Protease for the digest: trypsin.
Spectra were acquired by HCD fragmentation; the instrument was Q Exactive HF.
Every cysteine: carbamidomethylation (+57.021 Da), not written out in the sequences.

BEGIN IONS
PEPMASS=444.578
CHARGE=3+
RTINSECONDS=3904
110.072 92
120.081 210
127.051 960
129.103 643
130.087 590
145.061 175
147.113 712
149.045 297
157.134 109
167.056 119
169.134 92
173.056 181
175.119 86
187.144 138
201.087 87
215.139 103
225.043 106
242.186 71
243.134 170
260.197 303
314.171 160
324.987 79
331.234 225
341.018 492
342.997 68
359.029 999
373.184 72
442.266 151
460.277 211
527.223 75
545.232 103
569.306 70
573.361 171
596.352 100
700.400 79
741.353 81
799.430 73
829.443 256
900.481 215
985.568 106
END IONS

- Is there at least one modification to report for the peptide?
  None to report.

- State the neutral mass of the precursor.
  With 1.00728 as the proton mass, (m/z − 1.00728) × 3 = 1330.712 Da.

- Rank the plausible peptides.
  1. GDTDRLTLEALK | 0.99

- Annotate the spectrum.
  y1-H2O+ (129.103) | y1-NH3+ (130.087) | a2+ (145.061) | y1+ (147.113) | b2+ (173.056) | y2-H2O+ (242.186) | y2+ (260.197) | internal-LEA (314.171) | y3+ (331.234) | internal-TDR (373.184) | y4-H2O+ (442.266) | y4+ (460.277) | b5-H2O+ (527.223) | b5+ (545.232) | y5+ (573.361) | b7-H2O+ (741.353)